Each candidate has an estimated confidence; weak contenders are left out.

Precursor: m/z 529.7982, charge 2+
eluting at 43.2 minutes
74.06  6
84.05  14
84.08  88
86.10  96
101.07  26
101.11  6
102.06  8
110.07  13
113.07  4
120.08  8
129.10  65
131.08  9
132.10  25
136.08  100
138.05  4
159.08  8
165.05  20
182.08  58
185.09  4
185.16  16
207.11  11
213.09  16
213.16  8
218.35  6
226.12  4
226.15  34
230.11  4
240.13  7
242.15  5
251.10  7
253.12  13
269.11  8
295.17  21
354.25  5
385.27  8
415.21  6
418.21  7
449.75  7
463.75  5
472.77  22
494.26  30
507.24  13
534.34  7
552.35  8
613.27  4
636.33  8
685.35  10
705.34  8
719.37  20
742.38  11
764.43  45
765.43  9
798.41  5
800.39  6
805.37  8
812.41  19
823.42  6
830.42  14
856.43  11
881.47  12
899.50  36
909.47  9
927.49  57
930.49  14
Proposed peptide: KPKPTPDYL
Confidence: high
Mods: none; Precursor mass error: +1.0 ppm; Matched intensity: 48%; Protein: KH domain-containing RNA-binding protein QKI (QKI, Q96PU8); Measured neutral mass: 1057.582 Da; Residues the ladder does not order: P4-T5, P6-D7
Assigned peaks:
74.06  6 (Imm-T)
84.05  14 (none)
84.08  88 (Imm-K-NH3)
86.10  96 (Imm-L/I)
101.07  26 (none)
101.11  6 (a1)
102.06  8 (none)
110.07  13 (none)
113.07  4 (none)
120.08  8 (none)
129.10  65 (none)
131.08  9 (none)
132.10  25 (y1)
136.08  100 (Imm-Y)
138.05  4 (none)
159.08  8 (none)
165.05  20 (none)
182.08  58 (none)
185.09  4 (none)
185.16  16 (none)
207.11  11 (none)
213.09  16 (none)
213.16  8 (none)
218.35  6 (none)
226.12  4 (none)
226.15  34 (b2)
230.11  4 (none)
240.13  7 (none)
242.15  5 (none)
251.10  7 (none)
253.12  13 (none)
269.11  8 (none)
295.17  21 (y2)
354.25  5 (b3)
385.27  8 (none)
415.21  6 (none)
418.21  7 (none)
449.75  7 (none)
463.75  5 (none)
472.77  22 (none)
494.26  30 (none)
507.24  13 (y4)
534.34  7 (b5-H2O)
552.35  8 (b5)
613.27  4 (none)
636.33  8 (int PKPTPD)
685.35  10 (none)
705.34  8 (y6)
719.37  20 (none)
742.38  11 (none)
764.43  45 (b7)
765.43  9 (none)
798.41  5 (none)
800.39  6 (none)
805.37  8 (none)
812.41  19 (none)
823.42  6 (none)
830.42  14 (none)
856.43  11 (none)
881.47  12 (none)
899.50  36 (none)
909.47  9 (b8-H2O)
927.49  57 (b8)
930.49  14 (y8)

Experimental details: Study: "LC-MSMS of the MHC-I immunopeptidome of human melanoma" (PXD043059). Sampled organism(s): Homo sapiens. The sample: extract: MHC class I immunoprecipitated peptides. Measurement was carried out with no protease digestion. Spectra from orbitrap.